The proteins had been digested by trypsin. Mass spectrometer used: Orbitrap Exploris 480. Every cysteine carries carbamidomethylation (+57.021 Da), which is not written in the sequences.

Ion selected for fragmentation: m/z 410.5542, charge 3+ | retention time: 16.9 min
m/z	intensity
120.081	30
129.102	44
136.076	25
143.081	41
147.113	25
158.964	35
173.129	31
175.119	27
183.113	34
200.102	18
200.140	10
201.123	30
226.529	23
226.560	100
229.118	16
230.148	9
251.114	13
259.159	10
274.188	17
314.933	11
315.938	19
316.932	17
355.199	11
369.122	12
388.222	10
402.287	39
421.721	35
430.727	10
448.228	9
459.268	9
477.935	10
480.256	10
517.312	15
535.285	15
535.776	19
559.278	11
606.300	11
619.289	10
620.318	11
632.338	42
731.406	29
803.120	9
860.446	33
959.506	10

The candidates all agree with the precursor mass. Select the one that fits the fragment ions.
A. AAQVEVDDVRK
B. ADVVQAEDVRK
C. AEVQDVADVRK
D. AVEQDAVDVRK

Best fit: A
b and y ions matched: 11 for A, 4 for B, 4 for C and 4 for D.

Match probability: 99%
Peak identities: 129.102 is y(1)-H2O+, 143.081 is b(2)+, 147.113 is y(1)+, 259.159 is y(4)++, 402.287 is y(3)+, 421.721 is y(7)-H2O++, 430.727 is y(7)++, 480.256 is y(8)++, 517.312 is y(4)+, 535.285 is y(9)-H2O++, 535.776 is y(9)-NH3++, 632.338 is y(5)+, 731.406 is y(6)+, 860.446 is y(7)+, 959.506 is y(8)+